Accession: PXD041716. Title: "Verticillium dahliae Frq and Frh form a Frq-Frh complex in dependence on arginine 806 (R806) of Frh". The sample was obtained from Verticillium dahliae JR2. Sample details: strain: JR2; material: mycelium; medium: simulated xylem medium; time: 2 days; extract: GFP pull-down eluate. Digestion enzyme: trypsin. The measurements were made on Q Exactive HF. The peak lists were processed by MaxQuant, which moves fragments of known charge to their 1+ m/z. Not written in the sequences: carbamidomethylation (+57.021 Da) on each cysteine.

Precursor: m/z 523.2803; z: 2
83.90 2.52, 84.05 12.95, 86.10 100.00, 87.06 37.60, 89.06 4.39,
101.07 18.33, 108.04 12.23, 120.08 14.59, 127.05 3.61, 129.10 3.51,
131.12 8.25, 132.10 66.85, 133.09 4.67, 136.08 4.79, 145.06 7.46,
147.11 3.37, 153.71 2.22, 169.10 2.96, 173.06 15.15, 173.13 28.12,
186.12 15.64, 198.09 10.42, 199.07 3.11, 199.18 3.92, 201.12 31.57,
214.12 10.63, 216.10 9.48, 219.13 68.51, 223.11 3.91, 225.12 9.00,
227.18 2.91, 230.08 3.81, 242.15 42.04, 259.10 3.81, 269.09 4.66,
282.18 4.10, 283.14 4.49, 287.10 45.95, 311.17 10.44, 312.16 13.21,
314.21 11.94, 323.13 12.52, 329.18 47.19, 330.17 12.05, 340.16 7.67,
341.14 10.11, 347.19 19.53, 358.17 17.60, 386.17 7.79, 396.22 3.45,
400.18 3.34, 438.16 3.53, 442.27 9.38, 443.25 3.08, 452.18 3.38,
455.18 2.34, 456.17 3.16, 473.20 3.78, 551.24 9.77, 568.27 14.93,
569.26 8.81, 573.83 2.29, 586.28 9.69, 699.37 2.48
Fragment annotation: y1 +L at 132.10, y2 +S at 219.13, y3 +Q at 347.19, b2 +GD at 173.06, b3 +N at 287.10, b4 +V at 386.17, b5 +S at 473.20, b6 +L at 586.28, b7 +I at 699.37, y2-H2O at 201.12, y3-H2O at 329.18, y3-NH3 at 330.17, y4-H2O at 442.27, y4-NH3 at 443.25, b3-H2O at 269.09, b5-NH3 at 456.17, b6-H2O at 568.27, b6-NH3 at 569.26, a2 at 145.06, a3 at 259.10, a4 at 358.17, int(NV-CO) at 186.12, int(QS-H2O) at 198.09, int(LI-CO) at 199.18, int(NV) at 214.12, int(QS) at 216.10, int(LI) at 227.18, int(DN) at 230.08, int(IQ) at 242.15, int(SLI) at 314.21, imm. Q-NH3 at 84.05, imm. L/I at 86.10, imm. N at 87.06, imm. Q at 101.07
Putative peptide: GDNVSLIQSL (0.99)
Modified residues: none
Formula: C44H76N12O17
Calculated mass: 1044.5451 Da
Precursor mass error: +0.9 ppm
Share of listed intensity explained: 77%
Measured neutral mass: 1044.546 Da
Order taken from the database: G1-D2